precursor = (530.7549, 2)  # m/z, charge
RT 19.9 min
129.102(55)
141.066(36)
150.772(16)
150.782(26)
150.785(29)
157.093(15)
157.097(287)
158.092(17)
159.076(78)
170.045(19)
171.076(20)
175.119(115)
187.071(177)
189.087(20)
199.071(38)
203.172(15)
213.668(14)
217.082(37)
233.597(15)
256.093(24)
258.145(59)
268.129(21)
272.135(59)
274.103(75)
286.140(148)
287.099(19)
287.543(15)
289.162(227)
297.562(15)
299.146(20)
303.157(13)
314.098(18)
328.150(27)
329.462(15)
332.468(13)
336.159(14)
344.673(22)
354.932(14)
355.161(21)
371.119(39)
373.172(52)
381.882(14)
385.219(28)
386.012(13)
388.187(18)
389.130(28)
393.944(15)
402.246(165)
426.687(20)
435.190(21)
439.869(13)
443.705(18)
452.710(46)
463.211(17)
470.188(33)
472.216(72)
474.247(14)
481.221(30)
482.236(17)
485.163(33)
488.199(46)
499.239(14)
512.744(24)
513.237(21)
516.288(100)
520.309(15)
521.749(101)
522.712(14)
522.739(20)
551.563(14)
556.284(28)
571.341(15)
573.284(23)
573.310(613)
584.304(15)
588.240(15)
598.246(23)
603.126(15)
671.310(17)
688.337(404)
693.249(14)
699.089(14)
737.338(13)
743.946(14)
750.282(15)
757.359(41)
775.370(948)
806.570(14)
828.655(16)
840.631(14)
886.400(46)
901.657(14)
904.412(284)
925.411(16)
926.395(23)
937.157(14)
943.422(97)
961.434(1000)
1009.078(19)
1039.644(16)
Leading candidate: VGESDGNINR (99%)
Modified residues: none
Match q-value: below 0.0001
Protein's organism: Chlamydomonas reinhardtii
Precursor neutral mass: 1059.495 Da
Assignments: [(129.102, "a2+"), (157.097, "b2+"), (158.092, "y1-NH3+"), (159.076, "int GE-CO"), (175.119, "y1+"), (187.071, "int GE"), (189.087, "int ES-CO"), (199.071, "int ES-H2O"), (217.082, "int ES"), (256.093, "int GES-H2O"), (258.145, "a3+"), (268.129, "b3-H2O+"), (272.135, "y2-NH3+"), (274.103, "int GES"), (286.140, "b3+"), (287.099, "int DGN"), (289.162, "y2+"), (336.159, "y6-NH3++"), (344.673, "y6++"), (355.161, "b4-H2O+"), (373.172, "b4+"), (385.219, "y3-NH3+"), (388.187, "y7++"), (389.130, "int GESD"), (402.246, "y3+"), (443.705, "y8-H2O++"), (452.710, "y8++"), (470.188, "b5-H2O+"), (472.216, "y9-H2O++"), (481.221, "y9++"), (488.199, "b5+"), (516.288, "y4+"), (521.749, "parent-H2O++"), (556.284, "y5-NH3+"), (573.310, "y5+"), (671.310, "y6-NH3+"), (688.337, "y6+"), (757.359, "y7-H2O+"), (775.370, "y7+"), (904.412, "y8+"), (943.422, "y9-H2O+"), (961.434, "y9+")]

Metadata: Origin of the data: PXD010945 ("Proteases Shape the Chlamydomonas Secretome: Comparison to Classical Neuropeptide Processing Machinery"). Taxon: Chlamydomonas reinhardtii. Sample details: material: soluble secretome of mating gametes; extract: SDS-PAGE gel slice, tryptic digest. Cleaved with trypsin. Spectra from Orbitrap Fusion.